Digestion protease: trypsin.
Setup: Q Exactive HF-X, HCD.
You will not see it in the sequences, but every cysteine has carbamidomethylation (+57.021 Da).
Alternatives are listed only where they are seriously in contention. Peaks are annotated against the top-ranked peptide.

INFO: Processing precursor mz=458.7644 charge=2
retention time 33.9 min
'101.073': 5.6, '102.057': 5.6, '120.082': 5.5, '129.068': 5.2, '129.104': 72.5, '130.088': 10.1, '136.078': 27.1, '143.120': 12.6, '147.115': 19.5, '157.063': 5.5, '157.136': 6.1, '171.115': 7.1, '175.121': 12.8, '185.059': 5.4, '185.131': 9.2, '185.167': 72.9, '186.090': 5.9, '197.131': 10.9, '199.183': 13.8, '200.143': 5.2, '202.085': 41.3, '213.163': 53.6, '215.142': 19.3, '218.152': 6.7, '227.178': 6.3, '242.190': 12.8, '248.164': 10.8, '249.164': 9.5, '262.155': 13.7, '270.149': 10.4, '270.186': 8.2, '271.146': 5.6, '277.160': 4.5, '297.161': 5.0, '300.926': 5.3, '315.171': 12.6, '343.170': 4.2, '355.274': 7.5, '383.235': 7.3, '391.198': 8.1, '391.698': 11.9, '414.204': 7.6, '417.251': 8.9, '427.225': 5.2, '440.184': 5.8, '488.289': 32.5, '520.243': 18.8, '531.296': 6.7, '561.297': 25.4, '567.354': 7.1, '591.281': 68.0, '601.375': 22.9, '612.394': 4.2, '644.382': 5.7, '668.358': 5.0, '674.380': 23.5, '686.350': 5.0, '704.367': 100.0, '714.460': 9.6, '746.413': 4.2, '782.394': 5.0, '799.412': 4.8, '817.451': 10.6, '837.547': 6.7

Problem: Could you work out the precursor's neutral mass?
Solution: By the relation M = (m/z − 1.00728) × 2, M is 915.514 Da.

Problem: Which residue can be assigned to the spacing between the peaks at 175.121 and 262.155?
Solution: The gap is 87.034, which matches serine (S), residue mass 87.032.

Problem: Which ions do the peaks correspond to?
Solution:
- E immonium, 102.06
- y1, 175.12
- a2, 185.17
- b2, 213.16
- y2, 262.16
- y3, 391.20
- y4, 520.24
- y5, 591.28
- y6-18, 686.35
- y6, 704.37
- y7, 817.45

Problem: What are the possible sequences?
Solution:
1) VLIAEESR, probability 99%

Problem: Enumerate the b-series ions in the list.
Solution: b2.

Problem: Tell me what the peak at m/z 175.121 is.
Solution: Ion y1 is the peak at m/z 175.121: the last residue (R), charge 1+.

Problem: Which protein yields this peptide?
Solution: Acetaldehyde dehydrogenase (Acetylating) (RAK27_04075, A0AAW9K6A1, Carnobacterium maltaromaticum), residues 324 to 331.